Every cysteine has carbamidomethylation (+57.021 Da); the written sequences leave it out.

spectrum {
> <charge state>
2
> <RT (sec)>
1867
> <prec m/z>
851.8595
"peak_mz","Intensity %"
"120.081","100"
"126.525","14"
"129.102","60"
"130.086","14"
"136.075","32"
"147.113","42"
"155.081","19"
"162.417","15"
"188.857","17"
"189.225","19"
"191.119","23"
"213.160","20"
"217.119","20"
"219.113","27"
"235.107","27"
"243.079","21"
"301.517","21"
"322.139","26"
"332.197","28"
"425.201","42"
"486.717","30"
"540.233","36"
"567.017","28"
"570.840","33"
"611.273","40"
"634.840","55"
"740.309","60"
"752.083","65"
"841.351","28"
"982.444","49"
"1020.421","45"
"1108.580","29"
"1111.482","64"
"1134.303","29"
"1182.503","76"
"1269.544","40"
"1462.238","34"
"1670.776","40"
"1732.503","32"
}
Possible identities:
1. FDGNSAEEIEADYDK | firm
Modified residues: none | Theoretical neutral mass: 1701.7006 Da | Precursor mass error: +2.3 ppm | Backbone bonds with an ion: 9 of 14 | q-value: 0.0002 | Source protein: Glycolate oxidase, subunit GlcD (ANACAC_01353, B0MCR1) | Protein's organism: Anaerostipes caccae | Observed mass: 1701.704 Da | Stretches of unproven order: F1-N4, E8-I9, Y13-D14
Annotated peaks: 120.081 is imm F, 129.102 is y1-H2O, 130.086 is y1-NH3, 136.075 is imm Y, 147.113 is y1, 235.107 is a2, 425.201 is y3, 540.233 is y4, 611.273 is y5, 740.309 is y6, 982.444 is y8, 1111.482 is y9, 1182.503 is y10, 1269.544 is y11

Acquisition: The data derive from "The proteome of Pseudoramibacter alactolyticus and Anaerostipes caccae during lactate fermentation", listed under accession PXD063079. Organisms in this study: Anaerostipes caccae and Pseudoramibacter alactolyticus. Recorded for this sample: material: cells; time: mid-exponential phase. Protease used: trypsin. Instrument: Q Exactive (fragmentation by HCD).